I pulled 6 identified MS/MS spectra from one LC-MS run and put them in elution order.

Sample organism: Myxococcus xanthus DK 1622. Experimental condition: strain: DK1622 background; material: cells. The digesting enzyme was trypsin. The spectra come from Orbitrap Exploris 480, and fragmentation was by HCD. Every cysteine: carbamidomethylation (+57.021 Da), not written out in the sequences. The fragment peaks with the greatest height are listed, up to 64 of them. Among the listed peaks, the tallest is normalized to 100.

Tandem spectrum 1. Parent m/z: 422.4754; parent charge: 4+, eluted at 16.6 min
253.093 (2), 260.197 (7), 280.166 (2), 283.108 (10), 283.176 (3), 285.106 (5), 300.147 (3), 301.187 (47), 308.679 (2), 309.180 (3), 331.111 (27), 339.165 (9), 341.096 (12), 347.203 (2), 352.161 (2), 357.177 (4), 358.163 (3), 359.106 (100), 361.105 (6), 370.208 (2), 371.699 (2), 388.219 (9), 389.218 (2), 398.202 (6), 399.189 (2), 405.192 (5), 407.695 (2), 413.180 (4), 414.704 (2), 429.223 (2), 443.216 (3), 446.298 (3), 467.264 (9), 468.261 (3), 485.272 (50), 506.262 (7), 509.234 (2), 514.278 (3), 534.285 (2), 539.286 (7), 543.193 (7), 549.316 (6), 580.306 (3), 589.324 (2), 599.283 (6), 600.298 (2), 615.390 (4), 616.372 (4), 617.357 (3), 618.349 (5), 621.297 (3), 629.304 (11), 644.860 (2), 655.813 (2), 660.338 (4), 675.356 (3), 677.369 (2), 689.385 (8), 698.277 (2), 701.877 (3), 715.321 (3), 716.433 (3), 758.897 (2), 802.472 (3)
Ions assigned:
mz,ion
260.197,y2
443.216,b8^2+
446.298,y4
506.262,y14^3+
539.286,y15^3+
580.306,y11^2+
618.349,y6
621.297,b12^2+
655.813,b13-H2O^2+
689.385,y7
701.877,y13^2+
758.897,y14^2+
802.472,y8
Rank 1: AVNDKYGHLAGDSVLK
Assignment confidence: 90%
Alternatives: none

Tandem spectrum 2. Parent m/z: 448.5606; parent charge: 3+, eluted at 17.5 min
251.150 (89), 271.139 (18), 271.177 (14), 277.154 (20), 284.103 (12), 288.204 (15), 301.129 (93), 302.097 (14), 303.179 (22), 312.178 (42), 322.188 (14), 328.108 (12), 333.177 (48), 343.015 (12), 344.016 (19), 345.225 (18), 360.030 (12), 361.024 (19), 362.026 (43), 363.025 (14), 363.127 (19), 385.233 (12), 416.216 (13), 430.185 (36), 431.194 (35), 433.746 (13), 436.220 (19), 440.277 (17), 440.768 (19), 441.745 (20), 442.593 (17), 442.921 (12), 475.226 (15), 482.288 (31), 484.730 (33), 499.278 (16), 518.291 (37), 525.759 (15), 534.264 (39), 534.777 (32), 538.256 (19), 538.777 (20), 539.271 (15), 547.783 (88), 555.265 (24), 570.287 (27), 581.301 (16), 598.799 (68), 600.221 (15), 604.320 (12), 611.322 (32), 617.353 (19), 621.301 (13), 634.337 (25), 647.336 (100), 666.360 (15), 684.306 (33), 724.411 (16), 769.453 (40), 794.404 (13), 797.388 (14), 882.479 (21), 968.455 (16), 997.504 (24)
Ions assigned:
mz,ion
277.154,b2
312.178,y2
484.730,y8^2+
534.264,y9^2+
555.265,y4
684.306,y5
797.388,y6
968.455,y8
Rank 1: YLVGNLEQDHR
Assignment confidence: 90%
Alternatives: none
Probable co-eluting peptide: HLPDGTLEHLGR [z=3] - b2 251.150, y3 345.225, y5 611.322, b6 621.301, y6 724.411, y8 882.479, y9 997.504

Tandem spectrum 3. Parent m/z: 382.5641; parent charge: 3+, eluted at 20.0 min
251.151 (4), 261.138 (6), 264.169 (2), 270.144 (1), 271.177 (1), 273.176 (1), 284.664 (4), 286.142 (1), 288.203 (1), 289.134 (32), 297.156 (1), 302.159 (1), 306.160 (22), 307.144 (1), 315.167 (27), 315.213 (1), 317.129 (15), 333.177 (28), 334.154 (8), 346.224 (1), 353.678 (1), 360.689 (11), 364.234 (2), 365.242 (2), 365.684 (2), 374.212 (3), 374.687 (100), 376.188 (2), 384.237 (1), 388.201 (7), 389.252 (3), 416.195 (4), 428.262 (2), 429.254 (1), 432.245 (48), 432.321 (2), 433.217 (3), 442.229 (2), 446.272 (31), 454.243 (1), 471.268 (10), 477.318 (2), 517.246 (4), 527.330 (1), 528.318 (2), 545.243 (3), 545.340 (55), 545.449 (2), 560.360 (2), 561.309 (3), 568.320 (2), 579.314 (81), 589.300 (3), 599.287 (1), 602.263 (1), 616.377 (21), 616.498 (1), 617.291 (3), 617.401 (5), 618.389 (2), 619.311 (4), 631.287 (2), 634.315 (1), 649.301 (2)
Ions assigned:
mz,ion
251.151,b2
284.664,y6^2+
346.224,b3-H2O
364.234,b3
374.212,y4
454.243,y5-NH3
471.268,y5
477.318,b4
560.360,b5-H2O
568.320,y6
Rank 1: HLLLTPPAGAR
Assignment confidence: 90%
Alternatives: none
Probable co-eluting peptide: FAVGTLR [z=2] - y2 288.203, y3 389.252, y4 446.272, y5 545.340, y6 616.377

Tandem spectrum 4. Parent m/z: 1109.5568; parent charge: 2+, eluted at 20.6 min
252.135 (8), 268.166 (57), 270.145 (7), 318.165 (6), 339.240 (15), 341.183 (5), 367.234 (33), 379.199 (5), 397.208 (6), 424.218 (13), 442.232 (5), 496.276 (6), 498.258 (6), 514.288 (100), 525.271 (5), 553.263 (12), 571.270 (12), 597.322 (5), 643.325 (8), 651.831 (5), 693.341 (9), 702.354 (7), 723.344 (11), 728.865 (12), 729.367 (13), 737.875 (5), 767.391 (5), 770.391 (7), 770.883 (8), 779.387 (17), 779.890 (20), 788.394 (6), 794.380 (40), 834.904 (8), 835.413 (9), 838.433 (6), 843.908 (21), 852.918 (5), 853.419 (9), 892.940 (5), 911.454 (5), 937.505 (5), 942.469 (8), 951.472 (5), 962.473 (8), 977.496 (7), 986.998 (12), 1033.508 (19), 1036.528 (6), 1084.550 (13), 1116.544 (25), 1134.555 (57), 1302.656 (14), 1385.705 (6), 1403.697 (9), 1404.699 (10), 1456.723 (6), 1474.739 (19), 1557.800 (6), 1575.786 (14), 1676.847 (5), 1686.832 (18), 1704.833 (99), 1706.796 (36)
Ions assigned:
mz,ion
252.135,internal ATP-H2O
268.166,internal PVA
270.145,internal ATP
318.165,y3
341.183,internal PAAT
367.234,internal PVAV
397.208,internal EPVA
442.232,internal PATAT
496.276,y5-H2O
514.288,y5
643.325,y6
651.831,b15^2+
693.341,b16-H2O^2+
702.354,b16^2+
723.344,b8
728.865,b17-H2O^2+
729.367,b17-H2O^2+ iso1
737.875,b17^2+
779.387,b18-H2O^2+
779.890,b18-H2O^2+ iso1
788.394,b18^2+
794.380,b9
843.908,b19-H2O^2+
852.918,b19^2+
853.419,b19^2+ iso1
962.473,b11
977.496,b22-H2O^2+
1033.508,b12
1084.550,y11
1116.544,b13-H2O
1134.555,b13
1302.656,b15
1385.705,b16-H2O
1403.697,b16
1404.699,b16 iso1
1456.723,b17-H2O
1474.739,b17
1575.786,b18
1686.832,b19-H2O
1704.833,b19
Rank 1: EAATAAAHAPAATPATATEPVAVE
Assignment confidence: 90%
Alternatives: none

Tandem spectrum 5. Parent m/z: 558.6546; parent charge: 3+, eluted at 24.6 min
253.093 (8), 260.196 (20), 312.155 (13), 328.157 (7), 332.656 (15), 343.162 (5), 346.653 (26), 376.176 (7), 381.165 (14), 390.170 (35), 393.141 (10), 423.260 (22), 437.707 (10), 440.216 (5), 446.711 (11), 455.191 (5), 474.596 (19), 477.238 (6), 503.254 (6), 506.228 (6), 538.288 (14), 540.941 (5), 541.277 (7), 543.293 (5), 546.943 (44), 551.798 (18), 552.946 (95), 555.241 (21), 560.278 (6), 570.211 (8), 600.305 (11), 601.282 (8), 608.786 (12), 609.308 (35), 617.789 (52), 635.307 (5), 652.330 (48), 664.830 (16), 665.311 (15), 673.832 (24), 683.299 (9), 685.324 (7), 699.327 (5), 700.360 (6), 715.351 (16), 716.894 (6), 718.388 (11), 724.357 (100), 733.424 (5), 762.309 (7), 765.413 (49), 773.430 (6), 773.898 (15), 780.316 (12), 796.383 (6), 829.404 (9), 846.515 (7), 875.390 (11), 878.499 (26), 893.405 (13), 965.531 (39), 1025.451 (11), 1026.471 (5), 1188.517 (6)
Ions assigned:
mz,ion
601.282,b5
700.360,b6
716.894,y12^2+
733.424,y6
773.430,y13^2+
846.515,y7
Rank 1: KLDEDVKLQIFTPK
Assignment confidence: 90%
Alternatives: none
Probable co-eluting peptide: QVTEDHSLLNDYLK [z=3] - y2 260.196, y3 423.260, y4 538.288, y5 652.330, y6 765.413, y7 878.499, y8 965.531

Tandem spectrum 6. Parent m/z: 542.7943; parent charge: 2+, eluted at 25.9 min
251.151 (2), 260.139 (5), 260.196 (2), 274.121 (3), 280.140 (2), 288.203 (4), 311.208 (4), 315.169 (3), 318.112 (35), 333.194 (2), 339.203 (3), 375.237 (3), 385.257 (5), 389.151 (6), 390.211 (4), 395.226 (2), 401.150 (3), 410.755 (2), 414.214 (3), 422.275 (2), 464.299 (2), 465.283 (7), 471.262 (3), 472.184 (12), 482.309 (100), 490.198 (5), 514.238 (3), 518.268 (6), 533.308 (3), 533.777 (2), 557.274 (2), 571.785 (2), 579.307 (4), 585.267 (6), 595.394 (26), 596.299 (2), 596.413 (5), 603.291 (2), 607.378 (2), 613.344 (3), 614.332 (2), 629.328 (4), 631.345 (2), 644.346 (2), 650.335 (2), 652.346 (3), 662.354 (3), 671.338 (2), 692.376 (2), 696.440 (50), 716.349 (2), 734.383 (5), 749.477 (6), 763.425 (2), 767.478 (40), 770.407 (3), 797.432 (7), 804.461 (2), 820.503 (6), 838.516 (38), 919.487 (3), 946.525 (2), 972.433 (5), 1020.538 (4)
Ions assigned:
mz,ion
274.121,internal MAA
288.203,y2
318.112,b3
375.237,y7-H2O^2+
385.257,y3
389.151,b4
410.755,y8-H2O^2+
464.299,y4-H2O
465.283,y4-NH3
472.184,b5-H2O
482.309,y4
490.198,b5
585.267,b6-H2O
595.394,y5
696.440,y6
767.478,y7
820.503,y8-H2O
838.516,y8
Rank 1: DMAATLPPLR
Assignment confidence: 99%
Alternatives: none